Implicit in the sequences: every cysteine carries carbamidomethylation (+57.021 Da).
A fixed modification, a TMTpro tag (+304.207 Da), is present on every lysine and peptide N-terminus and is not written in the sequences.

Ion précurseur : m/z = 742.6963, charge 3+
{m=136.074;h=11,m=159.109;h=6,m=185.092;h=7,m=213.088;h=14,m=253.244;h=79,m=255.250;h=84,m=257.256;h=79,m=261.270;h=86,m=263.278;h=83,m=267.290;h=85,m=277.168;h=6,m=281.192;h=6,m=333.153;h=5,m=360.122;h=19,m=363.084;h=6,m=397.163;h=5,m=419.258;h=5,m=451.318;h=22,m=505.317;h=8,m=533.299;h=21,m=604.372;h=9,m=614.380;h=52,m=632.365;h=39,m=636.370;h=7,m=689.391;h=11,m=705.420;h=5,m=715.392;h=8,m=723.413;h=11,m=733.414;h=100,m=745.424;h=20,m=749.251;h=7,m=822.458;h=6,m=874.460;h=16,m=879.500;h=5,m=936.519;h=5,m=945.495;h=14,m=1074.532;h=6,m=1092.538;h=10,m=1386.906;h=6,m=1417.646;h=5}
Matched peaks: Y immonium (136.07), internal PDM[Oxidation] (360.12), b1 (419.26), y1 (451.32), b2 (533.30), a3 (604.37), y2 (614.38), b3 (632.37), a4 (705.42), b4-H2O (715.39), b4 (733.41), y3 (745.42), internal PDM[Oxidation]MEE (749.25), y4 (874.46), b6 (945.50), b7-H2O (1074.53), b7 (1092.54), b10-CH4SO (1417.65)
Candidate peptides:
1. NNVTPDM[Oxidation]MEEMYK - likely, 80%
2. NNVTPDMM[Oxidation]EEMYK - unlikely, 20%
Same sequence; the site is what is uncertain.
Measured neutral mass: 2225.067 Da

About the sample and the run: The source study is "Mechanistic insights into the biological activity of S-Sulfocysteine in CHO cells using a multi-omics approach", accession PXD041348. The sample was taken from Cricetulus griseus. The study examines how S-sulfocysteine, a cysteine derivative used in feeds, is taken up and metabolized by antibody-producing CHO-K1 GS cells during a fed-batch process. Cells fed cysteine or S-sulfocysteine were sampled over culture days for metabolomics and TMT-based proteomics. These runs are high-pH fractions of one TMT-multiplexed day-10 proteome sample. Sample details: run type: fraction series; strain: CHO-K1 GS; material: cells; extract: tryptic peptides, high pH reversed-phase fraction; fraction: fraction 2. Proteins were proteolysed with trypsin. Instrument of acquisition: timsTOF Pro.